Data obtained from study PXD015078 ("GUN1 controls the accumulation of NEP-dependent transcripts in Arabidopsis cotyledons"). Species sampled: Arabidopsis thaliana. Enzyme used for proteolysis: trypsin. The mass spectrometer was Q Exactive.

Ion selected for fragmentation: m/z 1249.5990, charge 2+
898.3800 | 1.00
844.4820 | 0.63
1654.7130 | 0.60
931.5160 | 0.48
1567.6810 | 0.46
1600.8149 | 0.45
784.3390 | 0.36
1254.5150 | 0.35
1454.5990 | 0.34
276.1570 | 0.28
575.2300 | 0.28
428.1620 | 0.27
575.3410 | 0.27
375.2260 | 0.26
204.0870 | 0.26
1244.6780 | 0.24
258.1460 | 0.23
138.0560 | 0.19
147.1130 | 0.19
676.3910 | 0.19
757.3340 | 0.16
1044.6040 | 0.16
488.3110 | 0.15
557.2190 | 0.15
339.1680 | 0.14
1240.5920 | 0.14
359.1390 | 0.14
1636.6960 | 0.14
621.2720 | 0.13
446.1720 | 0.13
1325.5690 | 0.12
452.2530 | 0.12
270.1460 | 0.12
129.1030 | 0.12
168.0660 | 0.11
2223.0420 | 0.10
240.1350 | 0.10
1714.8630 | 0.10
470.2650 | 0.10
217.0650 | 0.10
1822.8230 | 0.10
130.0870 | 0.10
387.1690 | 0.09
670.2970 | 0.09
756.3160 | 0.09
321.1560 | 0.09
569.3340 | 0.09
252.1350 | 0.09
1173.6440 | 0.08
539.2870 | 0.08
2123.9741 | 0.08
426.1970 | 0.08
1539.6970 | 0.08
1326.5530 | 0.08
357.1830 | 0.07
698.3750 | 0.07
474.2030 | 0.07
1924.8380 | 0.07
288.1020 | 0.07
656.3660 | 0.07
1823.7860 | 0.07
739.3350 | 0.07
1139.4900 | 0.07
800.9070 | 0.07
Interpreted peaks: 129.1030 [y1-18] | 130.0870 [y1-17] | 147.1130 [y1] | 217.0650 [b2] | 240.1350 [internal S[Dehydrated]VA] | 252.1350 [b3-64] | 258.1460 [y2-18] | 270.1460 [internal PAT] | 276.1570 [y2] | 375.2260 [y3] | 387.1690 [b4] | 470.2650 [internal PATSL] | 474.2030 [b5] | 488.3110 [y4] | 557.2190 [internal PGSDAE] | 569.3340 [internal PATSLV] | 575.3410 [y5] | 621.2720 [b6] | 676.3910 [y6] | 784.3390 [b7] | 800.9070 [y16^2+] | 844.4820 [y8] | 898.3800 [b8] | 931.5160 [y9] | 1044.6040 [y10] | 1139.4900 [b11] | 1173.6440 [y11] | 1240.5920 [precursor-18^2+] | 1244.6780 [y12] | 1254.5150 [b12] | 1454.5990 [b14] | 1567.6810 [b15] | 1600.8149 [y16] | 1636.6960 [b16-18] | 1654.7130 [b16] | 1714.8630 [y17] | 2123.9741 [b21] | 2223.0420 [b22]
Best candidate: M[Oxidation]S[Dehydrated]VASFYNPGSDAEISPATSLVEK (confidence 0.75); M[Oxidation]SVAS[Dehydrated]FYNPGSDAEISPATSLVEK (confidence 0.10)
Same sequence; the site is what is uncertain.